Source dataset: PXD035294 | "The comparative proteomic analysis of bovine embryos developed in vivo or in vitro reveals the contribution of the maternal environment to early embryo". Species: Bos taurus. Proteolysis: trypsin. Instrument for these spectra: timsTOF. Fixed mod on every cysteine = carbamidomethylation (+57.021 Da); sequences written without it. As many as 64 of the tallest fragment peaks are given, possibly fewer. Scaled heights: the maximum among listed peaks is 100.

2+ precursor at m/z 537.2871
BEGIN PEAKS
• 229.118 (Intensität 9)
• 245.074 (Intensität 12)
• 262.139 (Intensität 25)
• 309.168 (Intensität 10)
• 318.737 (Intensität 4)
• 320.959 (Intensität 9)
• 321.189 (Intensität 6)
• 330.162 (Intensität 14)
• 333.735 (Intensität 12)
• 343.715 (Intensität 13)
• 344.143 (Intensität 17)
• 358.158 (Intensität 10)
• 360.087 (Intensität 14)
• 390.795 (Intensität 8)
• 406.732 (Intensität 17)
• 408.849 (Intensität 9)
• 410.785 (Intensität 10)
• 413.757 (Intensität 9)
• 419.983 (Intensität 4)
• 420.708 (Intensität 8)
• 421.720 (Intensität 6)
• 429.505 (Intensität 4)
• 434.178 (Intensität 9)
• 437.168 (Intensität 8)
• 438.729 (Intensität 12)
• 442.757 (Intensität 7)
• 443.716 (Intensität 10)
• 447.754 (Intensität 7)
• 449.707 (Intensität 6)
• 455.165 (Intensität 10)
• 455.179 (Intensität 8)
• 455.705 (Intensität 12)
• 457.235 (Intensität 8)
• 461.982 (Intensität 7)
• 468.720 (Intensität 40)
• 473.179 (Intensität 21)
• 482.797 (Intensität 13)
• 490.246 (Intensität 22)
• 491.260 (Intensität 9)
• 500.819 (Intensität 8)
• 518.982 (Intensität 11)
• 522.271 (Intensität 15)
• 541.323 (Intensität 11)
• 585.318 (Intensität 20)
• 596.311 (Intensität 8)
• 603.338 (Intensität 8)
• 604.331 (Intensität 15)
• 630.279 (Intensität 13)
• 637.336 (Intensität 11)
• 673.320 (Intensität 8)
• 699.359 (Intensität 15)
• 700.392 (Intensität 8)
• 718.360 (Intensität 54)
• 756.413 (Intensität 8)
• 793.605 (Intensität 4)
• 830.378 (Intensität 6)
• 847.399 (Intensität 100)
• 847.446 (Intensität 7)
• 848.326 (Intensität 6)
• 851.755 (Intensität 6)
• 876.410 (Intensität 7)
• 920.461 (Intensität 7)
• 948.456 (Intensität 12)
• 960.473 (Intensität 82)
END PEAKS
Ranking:
1. ILEDLDLDK, very high, 99%
Formula: C47H80N10O18 | Theoretical neutral mass: 1072.5652 Da | Matched intensity: 40% | Source protein: Formin like 3 (FMNL3, A0AAA9TGU4) | Observed mass: 1072.560 Da | Order not fixed by the main ion series: D8-K9
Peaks accounted for:
262.139 y2
344.143 DLD internal
358.158 LED internal
490.246 y4
585.318 y5-H2O
603.338 y5
699.359 b6
718.360 y6
830.378 y7-NH3
847.399 y7
960.473 y8